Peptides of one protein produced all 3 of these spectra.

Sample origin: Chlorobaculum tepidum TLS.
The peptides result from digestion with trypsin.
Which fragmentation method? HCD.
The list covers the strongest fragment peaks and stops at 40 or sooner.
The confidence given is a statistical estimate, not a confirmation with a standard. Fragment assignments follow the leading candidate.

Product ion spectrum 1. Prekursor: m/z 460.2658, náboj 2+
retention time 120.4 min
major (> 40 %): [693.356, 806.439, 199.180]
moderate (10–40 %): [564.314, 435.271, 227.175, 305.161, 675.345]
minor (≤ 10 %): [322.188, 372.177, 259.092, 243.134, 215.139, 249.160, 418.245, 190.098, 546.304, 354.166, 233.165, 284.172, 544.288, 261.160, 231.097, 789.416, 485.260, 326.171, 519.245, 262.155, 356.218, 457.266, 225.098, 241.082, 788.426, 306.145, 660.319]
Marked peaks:
m/z 693.356: y5
m/z 806.439: y6
m/z 199.180: a2
m/z 564.314: y4
m/z 435.271: y3
m/z 227.175: b2
m/z 305.161: y2-NH3
m/z 675.345: y5-H2O
m/z 322.188: y2
m/z 372.177: internal LEE
m/z 259.092: internal EE
m/z 243.134: internal LE
m/z 215.139: internal LE-CO
m/z 418.245: y3-NH3
m/z 546.304: y4-H2O
m/z 354.166: internal LEE-H2O
m/z 233.165: internal IF-CO
m/z 261.160: internal IF
m/z 231.097: internal EE-CO
m/z 789.416: y6-NH3
m/z 485.260: b4
m/z 519.245: internal EEIF
m/z 356.218: b3
m/z 457.266: a4
m/z 241.082: internal EE-H2O
m/z 788.426: y6-H2O
Top candidate: ILEEIFR
Estimated confidence: almost certain

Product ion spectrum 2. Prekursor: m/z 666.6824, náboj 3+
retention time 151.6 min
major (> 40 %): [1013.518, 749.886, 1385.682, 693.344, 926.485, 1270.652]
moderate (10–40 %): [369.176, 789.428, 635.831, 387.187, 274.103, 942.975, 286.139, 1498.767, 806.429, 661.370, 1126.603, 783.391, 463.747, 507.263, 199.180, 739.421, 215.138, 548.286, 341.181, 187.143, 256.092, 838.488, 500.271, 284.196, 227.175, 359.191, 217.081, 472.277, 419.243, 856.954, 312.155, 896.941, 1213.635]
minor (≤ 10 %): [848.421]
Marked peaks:
m/z 1013.518: y8
m/z 749.886: y13++
m/z 1385.682: y12
m/z 693.344: y12++
m/z 926.485: y7
m/z 1270.652: y11
m/z 369.176: b4-H2O
m/z 789.428: y6
m/z 635.831: y11++
m/z 387.187: b4
m/z 274.103: internal GDT
m/z 942.975: y17++
m/z 286.139: b3
m/z 1498.767: y13
m/z 806.429: y14++
m/z 661.370: y5
m/z 1126.603: y9
m/z 463.747: y7++
m/z 507.263: y8++
m/z 199.180: internal II-CO
m/z 215.138: internal TI
m/z 548.286: y4
m/z 187.143: internal TI-CO
m/z 256.092: internal GDT-H2O
m/z 500.271: b5
m/z 227.175: internal II
m/z 359.191: a4
m/z 217.081: internal DT
m/z 472.277: a5
m/z 419.243: y3
m/z 856.954: y15++
m/z 1213.635: y10
Top candidate: IGDTIIDGSISHQLEMLR
Estimated confidence: almost certain

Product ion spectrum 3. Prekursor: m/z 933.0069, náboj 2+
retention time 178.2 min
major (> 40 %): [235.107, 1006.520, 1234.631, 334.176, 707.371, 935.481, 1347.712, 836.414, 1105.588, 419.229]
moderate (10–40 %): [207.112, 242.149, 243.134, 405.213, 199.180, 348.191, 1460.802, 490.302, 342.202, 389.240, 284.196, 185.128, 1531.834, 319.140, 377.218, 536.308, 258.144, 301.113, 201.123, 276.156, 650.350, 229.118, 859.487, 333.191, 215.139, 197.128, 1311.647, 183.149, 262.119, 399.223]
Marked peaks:
m/z 235.107: b2
m/z 1006.520: y9
m/z 1234.631: y11
m/z 334.176: b3
m/z 707.371: y6
m/z 935.481: y8
m/z 1347.712: y12
m/z 836.414: y7
m/z 1105.588: y10
m/z 207.112: a2
m/z 242.149: internal AVA
m/z 243.134: internal LE
m/z 405.213: b4
m/z 1460.802: y13
m/z 342.202: internal LEV
m/z 389.240: y3
m/z 284.196: internal VAL
m/z 185.128: internal AL
m/z 1531.834: y14
m/z 319.140: internal GNF
m/z 377.218: a4
m/z 536.308: y4
m/z 258.144: y2-H2O
m/z 301.113: internal EGN
m/z 201.123: internal EV-CO
m/z 276.156: y2
m/z 650.350: y5
m/z 229.118: internal EV
m/z 859.487: b8
m/z 215.139: internal LE-CO
m/z 262.119: internal NF
m/z 399.223: internal EVAV
Top candidate: YAVALLEVAVEGNFLEK
Estimated confidence: almost certain

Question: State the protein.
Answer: ATP synthase subunit delta (atpH, Q8KGF0).

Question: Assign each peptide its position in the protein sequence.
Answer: YAVALLEVAVEGNFLEK (10-26), ILEEIFR (61-67), IGDTIIDGSISHQLEMLR (156-173).

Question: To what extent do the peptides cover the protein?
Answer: 42 out of 181 residues (23%).